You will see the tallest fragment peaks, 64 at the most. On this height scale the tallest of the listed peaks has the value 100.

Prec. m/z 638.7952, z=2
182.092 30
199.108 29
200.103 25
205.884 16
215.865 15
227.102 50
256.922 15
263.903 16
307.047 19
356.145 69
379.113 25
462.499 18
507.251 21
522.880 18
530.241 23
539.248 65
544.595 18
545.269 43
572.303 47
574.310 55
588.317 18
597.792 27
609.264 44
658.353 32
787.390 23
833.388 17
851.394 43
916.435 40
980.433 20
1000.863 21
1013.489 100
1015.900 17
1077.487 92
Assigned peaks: 609.264 [y5] | 851.394 [y7] | 980.433 [y8] | 1077.487 [y9] | 539.248 [y9++] | 200.103 [b2] | 545.269 [y5-CH4SO] | 658.353 [y6-CH4SO] | 787.390 [y7-CH4SO] | 833.388 [y7-H2O] | 916.435 [y8-CH4SO] | 1013.489 [y9-CH4SO] | 507.251 [y9-CH4SO++] | 530.241 [y9-H2O++] | 182.092 [b2-H2O] | 356.145 [int(PEE)]
Candidate sequences:
1. QAPEEISEAM(+15.99)R - 90%
Intensity explained: 62% | Bonds covered: 4 of 10 | Neutral mass: 1275.576 Da

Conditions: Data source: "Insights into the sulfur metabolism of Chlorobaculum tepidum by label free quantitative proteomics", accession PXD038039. Sample source (organism): Chlorobaculum tepidum TLS. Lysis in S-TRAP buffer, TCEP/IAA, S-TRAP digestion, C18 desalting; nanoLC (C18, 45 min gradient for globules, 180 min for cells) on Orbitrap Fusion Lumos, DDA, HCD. The peptides result from digestion with trypsin. Method used for fragmentation: HCD.